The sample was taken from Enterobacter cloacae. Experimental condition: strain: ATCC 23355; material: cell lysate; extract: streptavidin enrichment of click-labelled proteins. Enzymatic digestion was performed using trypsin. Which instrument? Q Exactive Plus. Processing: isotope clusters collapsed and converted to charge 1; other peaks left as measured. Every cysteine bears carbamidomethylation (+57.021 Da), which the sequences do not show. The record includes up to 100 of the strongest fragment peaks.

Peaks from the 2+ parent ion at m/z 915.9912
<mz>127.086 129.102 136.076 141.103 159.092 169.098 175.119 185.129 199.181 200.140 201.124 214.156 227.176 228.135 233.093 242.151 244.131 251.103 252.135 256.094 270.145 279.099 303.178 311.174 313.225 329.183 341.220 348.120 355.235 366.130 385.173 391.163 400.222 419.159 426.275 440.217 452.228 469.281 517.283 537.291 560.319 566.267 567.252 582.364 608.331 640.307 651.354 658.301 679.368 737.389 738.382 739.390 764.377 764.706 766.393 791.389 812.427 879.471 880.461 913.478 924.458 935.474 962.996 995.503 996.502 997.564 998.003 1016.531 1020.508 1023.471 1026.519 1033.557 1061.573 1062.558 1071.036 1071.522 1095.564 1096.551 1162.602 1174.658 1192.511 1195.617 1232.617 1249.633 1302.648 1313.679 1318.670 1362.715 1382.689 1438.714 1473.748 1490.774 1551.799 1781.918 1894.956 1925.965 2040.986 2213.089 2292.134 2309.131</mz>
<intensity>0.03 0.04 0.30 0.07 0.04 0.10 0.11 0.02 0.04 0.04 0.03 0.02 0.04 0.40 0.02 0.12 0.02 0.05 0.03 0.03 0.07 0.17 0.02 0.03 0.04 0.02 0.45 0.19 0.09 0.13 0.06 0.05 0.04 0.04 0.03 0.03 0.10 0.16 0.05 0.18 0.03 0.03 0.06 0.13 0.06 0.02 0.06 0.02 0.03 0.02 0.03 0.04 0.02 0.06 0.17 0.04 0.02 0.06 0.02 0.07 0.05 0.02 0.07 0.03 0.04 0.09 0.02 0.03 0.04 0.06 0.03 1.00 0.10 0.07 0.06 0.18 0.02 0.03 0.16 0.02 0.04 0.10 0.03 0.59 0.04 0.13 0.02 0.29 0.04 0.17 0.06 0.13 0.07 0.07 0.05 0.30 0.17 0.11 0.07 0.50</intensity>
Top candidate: (carb)-ALLQISEPGLSAAPHQR, probable, 90%
Formula: C79H131N25O25
Precursor mass error: -3.8 ppm
Share of listed intensity explained: 49%
Bond coverage: 12 of 16
Ions assigned: 141.103: int AP-28, 169.098: int AP, 175.119: y1, 199.181: int LL-28, 200.140: a2, 201.124: int IS, 214.156: int LQ-28, 227.176: int LL, 228.135: b2, 242.151: int LQ, 303.178: y2, 311.174: int QIS-18, 313.225: a3, 329.183: int QIS, 341.220: b3, 355.235: int LLQ, 469.281: b4, 517.283: y10^2+, 537.291: y4, 582.364: b5, 608.331: y5, 679.368: y6, 766.393: y7, 1016.531: y10-17, 1033.557: y10, 1162.602: y11, 1232.617: y12-17, 1249.633: y12, 1362.715: y13, 1473.748: y14-17, 1490.774: y14